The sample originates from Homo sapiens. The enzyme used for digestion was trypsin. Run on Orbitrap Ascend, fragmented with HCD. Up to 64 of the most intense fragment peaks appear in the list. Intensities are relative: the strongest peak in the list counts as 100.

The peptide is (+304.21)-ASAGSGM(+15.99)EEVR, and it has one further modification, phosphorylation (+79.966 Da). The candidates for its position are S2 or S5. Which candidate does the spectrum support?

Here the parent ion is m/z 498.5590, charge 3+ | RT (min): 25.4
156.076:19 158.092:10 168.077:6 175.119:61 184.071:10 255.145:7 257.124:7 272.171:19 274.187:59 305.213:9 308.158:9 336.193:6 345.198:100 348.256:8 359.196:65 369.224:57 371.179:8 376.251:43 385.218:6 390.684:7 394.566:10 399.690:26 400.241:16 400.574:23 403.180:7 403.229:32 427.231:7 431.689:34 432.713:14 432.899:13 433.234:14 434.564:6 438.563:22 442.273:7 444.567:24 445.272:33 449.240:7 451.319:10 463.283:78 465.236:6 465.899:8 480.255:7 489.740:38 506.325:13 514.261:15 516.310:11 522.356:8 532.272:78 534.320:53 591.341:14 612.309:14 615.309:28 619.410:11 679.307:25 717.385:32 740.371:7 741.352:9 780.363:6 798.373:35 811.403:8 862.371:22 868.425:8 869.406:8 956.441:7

Modification site S5, peptide (+304.21)-ASAGS(+79.97)GM(+15.99)EEVR. It is S5, and not S2, that fits b2 at 463.283, b3 at 534.320 and b4 at 591.341.

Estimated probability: 0.99
Fragment annotation: 158.092 [y1-NH3], 175.119 [y1], 274.187 [y2], 305.213 [tag ion], 348.256 [a1], 376.251 [b1], 385.218 [y3-H2O], 403.180 [y7-H3PO4^2+], 403.229 [y3], 431.689 [y8-H3PO4^2+], 445.272 [b2-H2O], 463.283 [b2], 465.899 [p-H3PO4^3+], 506.325 [a3], 514.261 [y4-H2O], 516.310 [b3-H2O], 532.272 [y4], 534.320 [b3], 591.341 [b4], 615.309 [y5-CH4SO], 679.307 [y5], 717.385 [b6-H3PO4], 862.371 [y8-H3PO4]